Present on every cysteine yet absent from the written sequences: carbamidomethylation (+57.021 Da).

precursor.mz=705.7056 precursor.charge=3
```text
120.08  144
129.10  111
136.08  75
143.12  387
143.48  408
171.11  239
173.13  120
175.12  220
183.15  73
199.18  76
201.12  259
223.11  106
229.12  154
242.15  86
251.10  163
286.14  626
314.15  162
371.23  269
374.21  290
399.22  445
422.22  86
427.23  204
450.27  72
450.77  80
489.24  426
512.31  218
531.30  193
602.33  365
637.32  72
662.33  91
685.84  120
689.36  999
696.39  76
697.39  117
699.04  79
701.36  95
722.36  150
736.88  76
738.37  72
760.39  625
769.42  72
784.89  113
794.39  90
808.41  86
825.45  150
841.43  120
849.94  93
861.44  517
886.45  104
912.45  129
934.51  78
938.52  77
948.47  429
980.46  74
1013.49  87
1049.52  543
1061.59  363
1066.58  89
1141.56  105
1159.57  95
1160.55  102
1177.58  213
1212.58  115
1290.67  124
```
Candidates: {"GIDIINAQLQTSTASIDAQR": "very strong, 99%"}
Mods: none | Calculated mass: 2114.0968 Da | Backbone bonds with an ion: 16 of 19 | Protein: Chromosome condensation protein dpy-27 (dpy-27, P48996) | Residues: 981-1000 | Protein's organism: Caenorhabditis elegans | Neutral mass: 2114.095 Da
Peak identities: 143.12 [a_2], 171.11 [b_2], 173.13 [internal SI-CO], 175.12 [y_1], 201.12 [internal SI], 229.12 [internal ID], 242.15 [internal QL], 286.14 [b_3], 314.15 [internal NAQ], 371.23 [a_4], 374.21 [y_3], 399.22 [b_4], 422.22 [y_8-H2O++], 427.23 [internal INAQ], 489.24 [y_4], 512.31 [b_5], 602.33 [y_5], 637.32 [y_12-NH3++], 689.36 [y_6], 697.39 [b_7], 760.39 [y_7], 808.41 [b_8-NH3], 825.45 [b_8], 849.94 [y_16-H2O++], 861.44 [y_8], 948.47 [y_9], 1049.52 [y_10], 1066.58 [b_10], 1159.57 [y_11-H2O], 1160.55 [y_11-NH3], 1177.58 [y_11], 1290.67 [y_12]

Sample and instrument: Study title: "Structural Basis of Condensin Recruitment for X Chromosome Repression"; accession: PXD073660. Taxonomy: Caenorhabditis elegans. Experimental condition: treatment: BS3 cross-linking; dose: 0.5 mM BS3; extract: in-gel trypsin digest of cross-linked bands. Enzyme: trypsin. Instrument used: Orbitrap Ascend.